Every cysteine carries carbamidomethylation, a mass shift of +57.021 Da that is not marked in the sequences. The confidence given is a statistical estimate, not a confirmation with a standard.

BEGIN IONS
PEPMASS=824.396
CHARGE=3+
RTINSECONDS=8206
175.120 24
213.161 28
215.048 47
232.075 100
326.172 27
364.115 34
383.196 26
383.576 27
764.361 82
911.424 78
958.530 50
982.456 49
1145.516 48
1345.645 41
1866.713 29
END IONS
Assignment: ACPDLGVNWLTVYAFSTENWK [high, 90%]
Intensity explained: 62%
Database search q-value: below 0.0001
Organism: Paracoccus denitrificans
Measured neutral mass: 2470.166 Da
Order not fixed by the main ion series: A1-C2, P3-L10, T11-V12, S16-K21
Assignments: {"b2": 232.075, "int. PDL": 326.172, "y6": 764.361, "y7": 911.424, "y8": 982.456, "y9": 1145.516, "y11": 1345.645}

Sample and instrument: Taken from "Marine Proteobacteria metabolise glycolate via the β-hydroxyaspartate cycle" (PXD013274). The sample was sourced from Paracoccus denitrificans PD1222. Conditions of this sample: strain: PD1222; material: cells; time: mid-exponential phase; extract: SDS lysate, tryptic peptides (SP3). Digestion protease: trypsin. Instrument of acquisition: Q Exactive.